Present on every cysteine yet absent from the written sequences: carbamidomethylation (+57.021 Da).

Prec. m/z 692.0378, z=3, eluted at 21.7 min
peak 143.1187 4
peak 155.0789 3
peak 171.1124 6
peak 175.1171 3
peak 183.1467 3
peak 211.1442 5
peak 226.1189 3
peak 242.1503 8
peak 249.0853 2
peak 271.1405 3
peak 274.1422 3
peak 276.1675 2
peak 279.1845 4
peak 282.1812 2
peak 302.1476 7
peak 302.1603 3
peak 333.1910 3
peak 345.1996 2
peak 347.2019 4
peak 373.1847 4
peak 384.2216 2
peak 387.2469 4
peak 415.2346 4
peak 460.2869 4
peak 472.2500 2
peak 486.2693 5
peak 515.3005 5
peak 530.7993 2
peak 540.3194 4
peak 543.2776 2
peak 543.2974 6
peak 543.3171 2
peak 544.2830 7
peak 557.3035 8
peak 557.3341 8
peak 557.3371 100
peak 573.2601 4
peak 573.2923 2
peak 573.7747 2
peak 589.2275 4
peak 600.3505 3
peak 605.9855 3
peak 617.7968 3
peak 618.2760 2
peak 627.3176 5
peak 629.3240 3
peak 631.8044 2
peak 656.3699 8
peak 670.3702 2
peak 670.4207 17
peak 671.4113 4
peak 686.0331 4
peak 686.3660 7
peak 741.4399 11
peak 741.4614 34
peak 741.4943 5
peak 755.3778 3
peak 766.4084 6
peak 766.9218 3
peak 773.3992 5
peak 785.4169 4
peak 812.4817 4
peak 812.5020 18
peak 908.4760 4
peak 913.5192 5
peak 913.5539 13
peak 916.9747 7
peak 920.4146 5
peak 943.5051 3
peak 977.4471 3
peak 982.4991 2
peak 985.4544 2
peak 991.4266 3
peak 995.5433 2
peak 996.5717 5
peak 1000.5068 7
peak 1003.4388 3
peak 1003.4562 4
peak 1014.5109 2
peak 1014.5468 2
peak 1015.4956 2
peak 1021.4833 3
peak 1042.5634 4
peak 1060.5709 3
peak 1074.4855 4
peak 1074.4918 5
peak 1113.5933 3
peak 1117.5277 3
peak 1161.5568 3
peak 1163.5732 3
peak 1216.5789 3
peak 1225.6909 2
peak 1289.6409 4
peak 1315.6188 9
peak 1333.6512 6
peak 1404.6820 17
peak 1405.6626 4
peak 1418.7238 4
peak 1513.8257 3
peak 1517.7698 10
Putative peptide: AVAPGFIETQM(ox)TAAIPLATR
Confidence: confident, 99%
Elemental formula: C92H152N24O28S
Theoretical neutral mass: 2073.0929 Da
Error: -0.6 ppm
Explained intensity: 68%
Bonds covered: 15 of 19
Measured neutral mass: 2073.092 Da
Peak annotations: 557.34: y5+; 741.46: y7+; 812.50: y8+; 670.42: y6+; 1404.68: b14+; 913.55: y9+; 1517.77: b15+; 1315.62: b13-H2O+; 242.15: b3+; 656.37: b7+; 302.15: internal-PGF; 686.37: parent-NH3+++; 916.97: y17++; 544.28: internal-PGFIE; 171.11: b2+; 1333.65: b13+; 543.30: b6+; 766.41: y14++; 996.57: y10-CH4SO+; 515.30: a6+; 211.14: internal-IP; 1418.72: y13+; 143.12: a2+; 460.29: y4+; 686.03: parent-H2O+++; 785.42: b8+; 415.23: internal-PGFI; 540.32: y5-NH3+; 908.48: y17-NH3++; 1405.66: b14+ isotope; 1042.56: y10-H2O+; 347.20: y3+; 373.18: internal-APGF; 1161.56: b11+; 766.92: y14++ isotope; 175.12: y1+; 1060.57: y10+; 226.12: internal-APG; 1513.83: y14-H2O+; 183.15: internal-IP-CO; 155.08: internal-PG; 943.51: y18-H2O++; 530.80: y10++; 1014.51: b10+; 1225.69: y12-CH4SO+; 282.18: internal-AIP; 276.17: y2+; 249.09: internal-M(ox)T

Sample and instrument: Sample conditions: organism: Mycobacterium bovis BCG; medium: Sauton medium; extract: SDS-PAGE gel band, in-gel trypsin digest. Digestion of the proteins employed trypsin. Instrument for these spectra: TripleTOF 5600.